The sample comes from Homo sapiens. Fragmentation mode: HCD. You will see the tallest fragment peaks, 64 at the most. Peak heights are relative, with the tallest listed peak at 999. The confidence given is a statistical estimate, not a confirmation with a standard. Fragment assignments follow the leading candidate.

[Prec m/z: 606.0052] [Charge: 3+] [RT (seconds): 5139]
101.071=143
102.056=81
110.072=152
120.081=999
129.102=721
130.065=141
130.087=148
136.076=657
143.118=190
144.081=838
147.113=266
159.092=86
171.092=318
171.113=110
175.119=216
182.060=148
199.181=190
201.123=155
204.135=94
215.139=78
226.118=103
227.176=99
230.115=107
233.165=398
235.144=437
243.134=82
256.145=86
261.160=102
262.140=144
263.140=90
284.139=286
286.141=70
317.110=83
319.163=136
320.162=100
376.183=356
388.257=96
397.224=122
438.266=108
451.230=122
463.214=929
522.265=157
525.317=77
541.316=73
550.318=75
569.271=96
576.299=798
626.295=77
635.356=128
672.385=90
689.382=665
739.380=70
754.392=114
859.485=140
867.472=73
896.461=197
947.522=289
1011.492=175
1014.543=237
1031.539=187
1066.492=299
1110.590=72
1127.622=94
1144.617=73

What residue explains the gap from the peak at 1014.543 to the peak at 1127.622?
The observed gap, 113.079, agrees with the residue mass of leucine or isoleucine (L/I), 113.084.

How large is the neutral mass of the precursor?
Computed: 1814.994 Da. Method: (m/z − 1.00728) × 3.

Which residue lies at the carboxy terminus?
Lysine (K)

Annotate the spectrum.
- 120.081: immonium F
- 129.102: y(1)-H2O
- 130.087: y(1)-NH3
- 143.118: internal LG-CO
- 147.113: y(1)
- 159.092: immonium W
- 171.113: internal LG
- 199.181: internal LL-CO
- 201.123: internal LS
- 227.176: internal LL
- 233.165: a(2)
- 235.144: b(4)-NH3++
- 256.145: internal PW-CO
- 261.160: b(2)
- 262.140: y(2)
- 284.139: internal PW
- 286.141: internal LGD
- 317.110: internal SGGD
- 319.163: y(3)
- 376.183: y(4)
- 397.224: internal PWL
- 463.214: y(5)
- 525.317: internal LKPW
- 569.271: internal PWLGD
- 576.299: y(6)
- 626.295: internal PWLGDG
- 672.385: b(5)
- 689.382: y(7)
- 859.485: y(9)
- 1014.543: b(9)
- 1031.539: y(11)
- 1110.590: b(10)-NH3
- 1127.622: b(10)
- 1144.617: y(12)

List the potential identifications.
FLKPWLGDGLLLSGGDK - near certain, 99%

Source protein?
Cytochrome P450 4F11 (CYP4F11, Q9HBI6), residues 127 to 143.